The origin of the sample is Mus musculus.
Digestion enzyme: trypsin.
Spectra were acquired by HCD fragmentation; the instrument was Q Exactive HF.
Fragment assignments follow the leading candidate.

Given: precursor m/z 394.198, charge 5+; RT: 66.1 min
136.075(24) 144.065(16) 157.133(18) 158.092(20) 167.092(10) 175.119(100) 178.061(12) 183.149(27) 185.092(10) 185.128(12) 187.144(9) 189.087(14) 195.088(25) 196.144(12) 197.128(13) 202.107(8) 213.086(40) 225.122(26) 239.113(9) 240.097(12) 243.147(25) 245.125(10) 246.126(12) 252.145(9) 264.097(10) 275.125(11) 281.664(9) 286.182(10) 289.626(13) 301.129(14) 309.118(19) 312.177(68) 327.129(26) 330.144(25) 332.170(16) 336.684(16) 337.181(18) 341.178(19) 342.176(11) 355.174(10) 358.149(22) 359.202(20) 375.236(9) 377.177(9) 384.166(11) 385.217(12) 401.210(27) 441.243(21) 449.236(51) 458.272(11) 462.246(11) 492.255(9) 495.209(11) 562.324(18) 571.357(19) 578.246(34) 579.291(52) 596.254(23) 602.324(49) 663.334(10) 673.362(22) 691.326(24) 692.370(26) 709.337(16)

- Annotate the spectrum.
  y1 +R at 175.119; y2 +H at 312.177; y3 +H at 449.236; y3^2 at 225.122; y4 +L at 562.324; y4^2 at 281.664; b2 +GH at 195.088; b3 +Y at 358.149; b4 +H at 495.209; b5 +T at 596.254; b6 +I at 709.337; b6^2 at 355.174; y1-17 at 158.092; y5-17^2 at 337.181; y6-18^2 at 401.210; b5-18 at 578.246; b5-18^2 at 289.626; b6-18 at 691.326; a2 at 167.092; int(PD-28) at 185.092; int(PD) at 213.086; int(HT) at 239.113; int(HH) at 275.125; int(HY) at 301.129; int(PDN) at 327.129; immonium Y at 136.075

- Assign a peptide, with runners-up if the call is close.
  1. GHYHTIPDNLEQLHHR (0.99)

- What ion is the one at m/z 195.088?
  The ion observed at m/z 195.088 is b2. It represents the first 2 residues (GH), charge 1+.